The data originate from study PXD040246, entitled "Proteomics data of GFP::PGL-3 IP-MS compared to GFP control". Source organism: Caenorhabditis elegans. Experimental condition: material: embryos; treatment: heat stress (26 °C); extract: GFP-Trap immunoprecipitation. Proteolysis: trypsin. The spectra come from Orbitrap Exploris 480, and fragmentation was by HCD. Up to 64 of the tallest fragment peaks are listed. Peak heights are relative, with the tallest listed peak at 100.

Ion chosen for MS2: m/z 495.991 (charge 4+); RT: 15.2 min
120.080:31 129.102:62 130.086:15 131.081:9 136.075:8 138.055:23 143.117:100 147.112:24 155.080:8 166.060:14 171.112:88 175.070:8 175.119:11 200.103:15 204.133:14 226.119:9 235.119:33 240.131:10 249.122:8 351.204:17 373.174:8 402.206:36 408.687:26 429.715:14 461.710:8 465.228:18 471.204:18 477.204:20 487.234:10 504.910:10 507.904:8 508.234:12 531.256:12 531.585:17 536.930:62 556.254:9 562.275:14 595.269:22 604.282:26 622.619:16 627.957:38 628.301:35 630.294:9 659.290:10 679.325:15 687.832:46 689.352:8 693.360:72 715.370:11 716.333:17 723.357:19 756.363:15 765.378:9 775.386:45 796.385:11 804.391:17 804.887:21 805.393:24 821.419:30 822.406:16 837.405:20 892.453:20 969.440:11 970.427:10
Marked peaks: 147.112 (y1) | 204.133 (y2) | 351.204 (y3) | 595.269 (y5) | 723.357 (y6) | 837.405 (y7) | 687.832 (y12^2+) | 756.363 (y13^2+) | 804.887 (y14^2+) | 536.930 (y14^3+) | 604.282 (y16^3+) | 627.957 (y17^3+) | 171.112 (b2) | 373.174 (b4) | 129.102 (y1-H2O) | 130.086 (y1-NH3) | 679.325 (y12-NH3^2+) | 240.131 (b3-H2O) | 143.117 (a2) | 235.119 (int(PH)) | 659.290 (int(PHHASE)) | 120.080 (imm(F)) | 805.393 (y14^2+ isotope)
Proposed sequence: VASDPHHASEINKEDFGK
Confidence in the match: firm
Also possible: -
Chemical formula: C85H129N25O30
Cleavages seen: 11 of 17
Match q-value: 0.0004
From protein: K Homology domain-containing protein (nova-1, A0A4V0ILI5)
Residues the ladder does not order: S3-D4, H7-I11, E14-D15